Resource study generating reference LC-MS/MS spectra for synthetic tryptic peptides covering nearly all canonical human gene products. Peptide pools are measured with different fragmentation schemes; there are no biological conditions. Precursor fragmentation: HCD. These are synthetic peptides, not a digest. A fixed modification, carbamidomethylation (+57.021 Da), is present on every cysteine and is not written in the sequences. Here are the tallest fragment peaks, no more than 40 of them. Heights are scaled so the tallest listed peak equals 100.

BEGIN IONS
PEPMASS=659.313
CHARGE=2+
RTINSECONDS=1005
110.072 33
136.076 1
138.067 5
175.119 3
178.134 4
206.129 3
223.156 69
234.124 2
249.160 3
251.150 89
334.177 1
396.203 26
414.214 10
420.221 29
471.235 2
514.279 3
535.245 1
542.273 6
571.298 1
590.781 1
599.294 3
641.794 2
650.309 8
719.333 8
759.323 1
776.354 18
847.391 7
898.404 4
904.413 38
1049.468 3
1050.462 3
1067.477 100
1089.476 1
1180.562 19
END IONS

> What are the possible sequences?
1. HLYGAGPSDSGTR (0.99)

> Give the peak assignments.
y1	175.119
y4	420.221
y5	535.245
y7	719.333
y8	776.354
y9	847.391
y10	904.413
y11	1067.477
y12	1180.562
y12++	590.781
b2	251.150
b3	414.214
b4	471.235
b5	542.273
b6	599.294
b9	898.404
y8-NH3	759.323
y11-H2O	1049.468
b3-H2O	396.203
a2	223.156
a5	514.279
a6	571.298
precursor-H2O++	650.309
internal LYG	334.177
imm(H)	110.072
imm(Y)	136.076
y11-H2O M+1	1050.462

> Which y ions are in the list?
y1, y4, y5, y7, y8, y9, y10, y11 and y12.